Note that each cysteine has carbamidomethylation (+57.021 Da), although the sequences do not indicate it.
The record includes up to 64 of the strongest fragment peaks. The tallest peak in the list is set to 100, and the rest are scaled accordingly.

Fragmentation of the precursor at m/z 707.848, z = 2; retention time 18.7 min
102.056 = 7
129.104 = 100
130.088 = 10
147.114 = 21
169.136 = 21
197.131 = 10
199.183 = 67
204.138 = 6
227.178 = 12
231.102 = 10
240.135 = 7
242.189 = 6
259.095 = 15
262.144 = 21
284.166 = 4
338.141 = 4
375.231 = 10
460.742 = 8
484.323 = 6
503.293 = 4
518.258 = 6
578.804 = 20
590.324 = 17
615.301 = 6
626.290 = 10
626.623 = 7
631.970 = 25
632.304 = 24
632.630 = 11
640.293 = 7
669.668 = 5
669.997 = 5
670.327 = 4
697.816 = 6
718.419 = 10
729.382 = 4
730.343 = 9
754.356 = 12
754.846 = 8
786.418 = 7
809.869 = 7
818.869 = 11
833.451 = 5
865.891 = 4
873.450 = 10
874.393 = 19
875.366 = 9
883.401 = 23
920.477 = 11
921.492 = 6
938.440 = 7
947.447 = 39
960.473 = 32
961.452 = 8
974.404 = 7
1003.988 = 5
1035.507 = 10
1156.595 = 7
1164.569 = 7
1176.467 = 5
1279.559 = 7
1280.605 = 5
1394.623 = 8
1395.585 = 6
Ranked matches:
1. EEPVSSGPEEAVGK, 0.90
Molecular formula: C59H95N15O25
Bonds covered: 8 of 13
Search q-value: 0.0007
Residues the ladder does not order: P3-V4, P8-E9, E10-V12
What each peak is: y1 (147.114) | y2 (204.138) | y5 (503.293) | y7 (729.382) | y8 (786.418) | y9 (873.450) | y10 (960.473) | y12 (1156.595) | y12++ (578.804) | b2 (259.095) | y1-H2O (129.104) | y1-NH3 (130.088) | y6-NH3 (615.301) | b3-H2O (338.141) | a1 (102.056) | a2 (231.102)

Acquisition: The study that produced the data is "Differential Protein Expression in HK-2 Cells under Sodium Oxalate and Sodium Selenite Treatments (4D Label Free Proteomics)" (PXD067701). The sample under study is from Homo sapiens. Conditions of this sample: strain: HK-2; material: cells; treatment: sodium oxalate. Proteins were subjected to digestion with trypsin. The measurements used Q Exactive as the mass spectrometer and HCD for fragmentation.